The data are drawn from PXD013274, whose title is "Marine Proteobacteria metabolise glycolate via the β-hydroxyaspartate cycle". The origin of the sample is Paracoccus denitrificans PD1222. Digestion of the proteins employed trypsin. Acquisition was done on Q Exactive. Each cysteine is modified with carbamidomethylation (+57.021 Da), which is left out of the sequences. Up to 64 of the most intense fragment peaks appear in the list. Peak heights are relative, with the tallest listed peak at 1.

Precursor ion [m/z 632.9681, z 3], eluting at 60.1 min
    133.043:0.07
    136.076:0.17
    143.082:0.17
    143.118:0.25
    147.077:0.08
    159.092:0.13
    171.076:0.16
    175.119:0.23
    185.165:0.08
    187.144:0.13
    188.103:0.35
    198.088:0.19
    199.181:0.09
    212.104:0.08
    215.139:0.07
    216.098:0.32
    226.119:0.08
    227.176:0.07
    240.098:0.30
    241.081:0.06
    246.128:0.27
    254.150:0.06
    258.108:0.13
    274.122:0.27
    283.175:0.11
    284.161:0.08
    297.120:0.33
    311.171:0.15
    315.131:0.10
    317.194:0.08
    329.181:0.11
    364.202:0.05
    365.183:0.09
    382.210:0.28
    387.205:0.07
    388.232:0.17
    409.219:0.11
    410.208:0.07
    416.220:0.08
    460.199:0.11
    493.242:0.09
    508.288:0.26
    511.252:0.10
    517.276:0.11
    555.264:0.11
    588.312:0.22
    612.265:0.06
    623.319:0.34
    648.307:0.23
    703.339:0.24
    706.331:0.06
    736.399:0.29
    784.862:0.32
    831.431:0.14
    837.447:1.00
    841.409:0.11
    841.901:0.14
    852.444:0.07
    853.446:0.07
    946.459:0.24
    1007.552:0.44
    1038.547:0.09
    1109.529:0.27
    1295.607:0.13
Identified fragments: y1 +R at 175.119 | y3 +AA at 317.194 | y4 +A at 388.232 | y5 +E at 517.276 | y6 +A at 588.312 | y7 +D at 703.339 | y8 +K at 831.431 | y8++ at 416.220 | y9 +D at 946.459 | y10 +Y at 1109.529 | y10++ at 555.264 | y11 +W at 1295.607 | y11++ at 648.307 | y13++ +CL at 784.862 | y14++ +I at 841.409 | b2 +NT at 216.098 | b3 +I at 329.181 | b2-H2O at 198.088 | b3-H2O at 311.171 | a2 at 188.103 | int ICL at 387.205 | int CLW at 460.199 | immonium C(cam) at 133.043 | immonium Y at 136.076 | immonium W at 159.092
Likeliest peptide: NTICLWYDKDAEAAAR
How sure: near certain
Next best: none close
Modifications: only the fixed ones; Cleavages seen: 12 of 15; Source protein: 3-demethylubiquinone-9 3-methyltransferase (Pden_0500, A1AZB8); Organism: Paracoccus denitrificans; Residues the ladder does not order: N1-T2, C4-L5
Another precursor seems to contribute: EQGITIDVAYR [z=2] - b2 at 258.108 | b3 at 315.131 | y3 at 409.219 | y4 at 508.288 | y5 at 623.319 | y6 at 736.399 | y7 at 837.447 | y9 at 1007.552